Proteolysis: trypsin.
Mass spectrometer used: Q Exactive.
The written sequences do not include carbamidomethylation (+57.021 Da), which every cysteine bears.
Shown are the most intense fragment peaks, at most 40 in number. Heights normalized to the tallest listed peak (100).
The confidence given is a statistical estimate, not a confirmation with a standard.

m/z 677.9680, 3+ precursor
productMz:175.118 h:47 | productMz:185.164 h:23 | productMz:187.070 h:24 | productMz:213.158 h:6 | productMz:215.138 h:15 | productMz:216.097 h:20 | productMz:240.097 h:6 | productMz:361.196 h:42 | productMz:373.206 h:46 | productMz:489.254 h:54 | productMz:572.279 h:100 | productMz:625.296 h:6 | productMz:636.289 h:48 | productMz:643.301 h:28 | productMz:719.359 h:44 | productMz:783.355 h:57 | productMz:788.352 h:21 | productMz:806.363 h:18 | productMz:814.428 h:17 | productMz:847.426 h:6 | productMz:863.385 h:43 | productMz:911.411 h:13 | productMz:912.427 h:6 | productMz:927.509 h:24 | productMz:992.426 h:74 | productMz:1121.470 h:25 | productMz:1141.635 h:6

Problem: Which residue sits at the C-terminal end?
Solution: Arginine, symbol R.

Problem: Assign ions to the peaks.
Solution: y1 = 175.12, y2 = 361.20, y3 = 489.25, y4 = 636.29, y5 = 783.36, y6 = 911.41, b5 = 643.30, b6 = 806.36, b7 = 863.39, b8 = 992.43, b9 = 1121.47, y5-CH4SO = 719.36, b5-H2O = 625.30, b6-H2O = 788.35, a2 = 215.14, internal GE = 187.07

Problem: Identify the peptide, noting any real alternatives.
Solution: EIRDEYGEEQFM[Oxidation]QWR (confidence 99%)

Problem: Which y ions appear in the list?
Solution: y1, y2, y3, y4, y5 and y6.

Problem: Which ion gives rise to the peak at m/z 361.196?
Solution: Peak m/z 361.196 -> y2: the last 2 residues (WR), charge 1+.